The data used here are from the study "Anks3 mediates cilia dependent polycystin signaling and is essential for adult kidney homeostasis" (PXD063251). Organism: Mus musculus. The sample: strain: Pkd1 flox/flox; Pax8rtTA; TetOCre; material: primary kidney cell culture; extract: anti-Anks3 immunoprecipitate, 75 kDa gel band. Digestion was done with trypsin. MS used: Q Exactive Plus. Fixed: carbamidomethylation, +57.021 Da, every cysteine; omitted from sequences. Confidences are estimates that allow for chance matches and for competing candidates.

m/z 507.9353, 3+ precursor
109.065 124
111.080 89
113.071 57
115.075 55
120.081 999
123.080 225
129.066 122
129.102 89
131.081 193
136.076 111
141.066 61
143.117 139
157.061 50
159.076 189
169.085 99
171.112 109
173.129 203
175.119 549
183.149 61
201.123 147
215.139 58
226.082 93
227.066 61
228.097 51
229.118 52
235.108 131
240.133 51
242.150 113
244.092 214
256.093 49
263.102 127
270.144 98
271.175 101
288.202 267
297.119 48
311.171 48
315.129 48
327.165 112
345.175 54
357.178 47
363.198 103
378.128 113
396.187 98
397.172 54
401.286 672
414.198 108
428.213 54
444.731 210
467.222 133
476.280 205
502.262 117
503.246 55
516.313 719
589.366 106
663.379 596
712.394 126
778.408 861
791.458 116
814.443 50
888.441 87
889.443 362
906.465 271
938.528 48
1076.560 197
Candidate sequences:
* ASSSLGLQDFDLLR (99%)
Calculated monoisotopic mass: 1520.7835 Da
Precursor error: +0.4 ppm
Matched intensity: 72%
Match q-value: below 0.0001
Protein: Protein kinase C iota type (Prkci, Q62074)
Protein positions: 244-257
Measured neutral mass: 1520.784 Da
Order taken from the database: A1-S2, S3-G6
Peak identities: imm. F at 120.08; a2 at 131.08; b2-H2O at 141.07; int. LG-CO at 143.12; b2 at 159.08; int. LG at 171.11; int. SL-CO at 173.13; y1 at 175.12; int. SL at 201.12; b3-H2O at 228.10; int. DL at 229.12; int. DF-CO at 235.11; int. LQ at 242.15; int. QD at 244.09; int. DF at 263.10; y2-NH3 at 271.18; y2 at 288.20; b4-H2O at 315.13; int. SSLG at 345.18; int. LQD at 357.18; int. DFD at 378.13; y3 at 401.29; int. GLQD at 414.20; b5-H2O at 428.21; y7-H2O²⁺ at 444.73; parent-NH3³⁺ at 502.26; b6 at 503.25; y4 at 516.31; y5 at 663.38; y6 at 778.41; y7-NH3 at 889.44; y7 at 906.47